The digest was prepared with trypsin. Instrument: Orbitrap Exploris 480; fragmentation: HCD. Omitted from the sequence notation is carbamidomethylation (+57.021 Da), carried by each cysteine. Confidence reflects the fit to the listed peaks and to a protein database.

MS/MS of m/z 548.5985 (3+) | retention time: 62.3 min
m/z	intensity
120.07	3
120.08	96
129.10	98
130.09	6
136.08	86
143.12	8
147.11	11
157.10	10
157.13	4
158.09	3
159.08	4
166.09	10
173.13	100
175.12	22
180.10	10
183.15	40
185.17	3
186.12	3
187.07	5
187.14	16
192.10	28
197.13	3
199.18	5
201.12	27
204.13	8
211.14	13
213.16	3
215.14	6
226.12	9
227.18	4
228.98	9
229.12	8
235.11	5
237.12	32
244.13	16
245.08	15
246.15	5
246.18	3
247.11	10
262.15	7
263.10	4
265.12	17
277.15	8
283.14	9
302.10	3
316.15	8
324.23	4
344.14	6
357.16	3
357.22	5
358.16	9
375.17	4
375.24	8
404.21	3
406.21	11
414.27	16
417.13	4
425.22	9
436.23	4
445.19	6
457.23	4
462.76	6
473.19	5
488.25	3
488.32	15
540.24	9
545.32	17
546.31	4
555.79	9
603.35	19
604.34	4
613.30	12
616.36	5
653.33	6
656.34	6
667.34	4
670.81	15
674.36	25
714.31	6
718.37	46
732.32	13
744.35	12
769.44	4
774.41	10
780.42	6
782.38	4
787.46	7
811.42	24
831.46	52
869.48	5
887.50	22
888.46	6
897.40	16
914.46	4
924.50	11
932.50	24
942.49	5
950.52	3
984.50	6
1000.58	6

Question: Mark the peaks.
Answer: 120.08 = immonium F, 129.10 = a2, 157.10 = b2, 158.09 = y1-NH3, 175.12 = y1, 246.15 = y2, 302.10 = int(DGE), 406.21 = y6++, 417.13 = int(DDGE), 462.76 = y7++, 545.32 = y4, 555.79 = y9++, 613.30 = y10++, 670.81 = y11++, 674.36 = y5, 744.35 = y12++, 811.42 = y6, 924.50 = y7

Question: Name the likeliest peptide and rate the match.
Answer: GVFDDGELHEWLAR
Match confidence: confident

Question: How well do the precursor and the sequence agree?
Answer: Computed m/z 548.5986, giving -0.2 ppm error.

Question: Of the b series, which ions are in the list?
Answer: b2.

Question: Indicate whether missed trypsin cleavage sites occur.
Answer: None.

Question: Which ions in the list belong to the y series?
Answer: y1, y2, y4, y5, y6, y7, y9, y10, y11 and y12.